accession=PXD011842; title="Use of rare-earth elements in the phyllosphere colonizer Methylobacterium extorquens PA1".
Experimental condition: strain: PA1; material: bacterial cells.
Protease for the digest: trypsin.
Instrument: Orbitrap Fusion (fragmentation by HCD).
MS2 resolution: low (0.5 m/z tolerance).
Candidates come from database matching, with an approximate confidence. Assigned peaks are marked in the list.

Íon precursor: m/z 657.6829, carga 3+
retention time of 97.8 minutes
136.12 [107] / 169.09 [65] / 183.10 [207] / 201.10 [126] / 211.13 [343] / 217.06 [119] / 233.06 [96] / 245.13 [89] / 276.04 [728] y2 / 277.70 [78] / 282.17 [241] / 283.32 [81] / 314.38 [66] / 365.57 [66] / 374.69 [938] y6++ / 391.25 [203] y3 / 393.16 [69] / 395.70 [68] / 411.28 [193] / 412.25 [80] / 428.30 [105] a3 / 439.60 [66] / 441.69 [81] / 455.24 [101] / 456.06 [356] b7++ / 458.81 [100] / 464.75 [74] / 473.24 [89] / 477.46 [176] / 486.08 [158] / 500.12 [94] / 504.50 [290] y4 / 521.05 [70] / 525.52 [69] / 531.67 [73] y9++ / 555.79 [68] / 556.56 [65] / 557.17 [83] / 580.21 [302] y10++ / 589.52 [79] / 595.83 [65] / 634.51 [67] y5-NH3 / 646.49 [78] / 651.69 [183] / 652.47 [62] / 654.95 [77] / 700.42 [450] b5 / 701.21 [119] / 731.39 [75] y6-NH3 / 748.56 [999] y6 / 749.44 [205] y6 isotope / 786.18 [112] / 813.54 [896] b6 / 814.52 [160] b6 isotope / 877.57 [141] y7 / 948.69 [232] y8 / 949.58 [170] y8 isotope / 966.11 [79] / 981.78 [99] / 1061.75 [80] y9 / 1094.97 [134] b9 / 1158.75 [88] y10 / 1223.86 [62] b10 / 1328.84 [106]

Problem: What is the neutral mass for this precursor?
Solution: Neutral mass = 3 × (m/z − 1.00728) = 1970.027 Da.

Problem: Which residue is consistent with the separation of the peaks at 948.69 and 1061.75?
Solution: They sit 113.06 apart, and that matches leucine or isoleucine (L/I) (residue mass 113.08).

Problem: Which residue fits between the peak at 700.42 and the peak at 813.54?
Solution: gap=113.12; residue=leucine or isoleucine (L/I); residue mass=113.08

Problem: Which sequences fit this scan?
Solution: LRWDEIPLAEPFLDTR
P(correct): 0.99

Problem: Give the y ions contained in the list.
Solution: y2, y3, y4, y6, y7, y8, y9 and y10.

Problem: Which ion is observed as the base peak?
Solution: Assignment for m/z 748.56: y6, i.e. the last 6 residues (PFLDTR), charge 1+.